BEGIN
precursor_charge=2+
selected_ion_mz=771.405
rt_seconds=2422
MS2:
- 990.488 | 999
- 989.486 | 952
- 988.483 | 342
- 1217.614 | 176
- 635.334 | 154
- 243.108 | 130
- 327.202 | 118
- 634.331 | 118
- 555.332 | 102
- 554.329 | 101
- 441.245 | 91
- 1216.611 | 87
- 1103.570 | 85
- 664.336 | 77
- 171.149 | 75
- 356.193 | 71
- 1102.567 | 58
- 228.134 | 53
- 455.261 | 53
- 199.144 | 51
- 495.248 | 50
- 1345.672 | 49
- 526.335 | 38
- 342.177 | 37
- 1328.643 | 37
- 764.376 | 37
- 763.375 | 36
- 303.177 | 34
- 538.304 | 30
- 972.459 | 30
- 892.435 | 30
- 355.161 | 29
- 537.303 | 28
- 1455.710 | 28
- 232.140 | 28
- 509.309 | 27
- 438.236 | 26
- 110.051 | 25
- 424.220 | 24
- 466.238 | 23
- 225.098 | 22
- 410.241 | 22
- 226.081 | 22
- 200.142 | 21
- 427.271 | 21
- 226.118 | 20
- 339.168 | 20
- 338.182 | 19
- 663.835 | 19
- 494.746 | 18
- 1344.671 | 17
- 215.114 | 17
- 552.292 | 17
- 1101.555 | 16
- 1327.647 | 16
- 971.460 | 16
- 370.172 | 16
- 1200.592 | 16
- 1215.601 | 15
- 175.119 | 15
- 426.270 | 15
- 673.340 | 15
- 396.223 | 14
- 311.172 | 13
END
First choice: VVQNLPQEPAYAGR
Reliability: 0.99
Chemical formula: C68H108N20O21 | Monoisotopic mass: 1540.7998 Da | Matched intensity: 28% | Neutral mass: 1540.795 Da
Peak assignments: 175.119 y1; 232.140 y2; 303.177 y3; 466.238 y4; 634.331 y6; 763.375 y7; 988.483 y9; 494.746 y9²⁺; 1215.601 y11; 199.144 b2; 327.202 b3; 441.245 b4; 554.329 b5; 215.114 y2-NH3; 971.460 y9-NH3; 424.220 b4-NH3; 537.303 b5-NH3; 171.149 a2; 526.335 a5; 342.177 internal VQN; 355.161 internal PQE; 356.193 internal QNL; 455.261 internal VQNL

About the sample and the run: The study covers Yarrowia lipolytica and Rhodotorula toruloides. The sample: strain: IFO0880; material: cells; method: label-free data-dependent acquisition, Orbitrap Fusion Lumos. Cleavage enzyme: trypsin. For these spectra the fragmentation method was HCD.